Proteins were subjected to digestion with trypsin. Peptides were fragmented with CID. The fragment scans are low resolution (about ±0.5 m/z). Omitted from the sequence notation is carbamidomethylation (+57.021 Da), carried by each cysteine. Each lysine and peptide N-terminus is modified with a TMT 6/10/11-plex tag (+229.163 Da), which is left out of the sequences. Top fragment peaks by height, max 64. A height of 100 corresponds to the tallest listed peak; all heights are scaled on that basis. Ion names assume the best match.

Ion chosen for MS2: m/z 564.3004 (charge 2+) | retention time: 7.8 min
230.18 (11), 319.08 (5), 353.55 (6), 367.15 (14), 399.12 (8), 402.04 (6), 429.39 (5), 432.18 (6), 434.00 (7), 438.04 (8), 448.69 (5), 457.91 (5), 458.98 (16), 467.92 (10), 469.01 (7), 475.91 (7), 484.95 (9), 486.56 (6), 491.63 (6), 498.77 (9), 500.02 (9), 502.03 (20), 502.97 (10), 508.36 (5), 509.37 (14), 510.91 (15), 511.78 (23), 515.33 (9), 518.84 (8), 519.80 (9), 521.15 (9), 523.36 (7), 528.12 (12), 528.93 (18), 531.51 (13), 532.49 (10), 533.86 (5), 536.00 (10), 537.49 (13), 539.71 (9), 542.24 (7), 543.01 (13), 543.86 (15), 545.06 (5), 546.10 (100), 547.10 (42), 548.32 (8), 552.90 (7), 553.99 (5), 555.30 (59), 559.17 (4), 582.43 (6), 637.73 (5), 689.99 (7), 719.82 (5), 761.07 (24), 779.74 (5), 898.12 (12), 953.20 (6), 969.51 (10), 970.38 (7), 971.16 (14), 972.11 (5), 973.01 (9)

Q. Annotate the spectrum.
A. b1 367.15, b2 438.04, b3 509.37, prec-H2O(2+) 555.30, y7 761.07

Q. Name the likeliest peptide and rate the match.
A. HAAQCVGR, near certain, 99%

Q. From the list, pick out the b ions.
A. b1, b2 and b3.

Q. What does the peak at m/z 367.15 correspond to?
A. At m/z 367.15 the ion is b1, which denotes the first residue (H), charge 1+.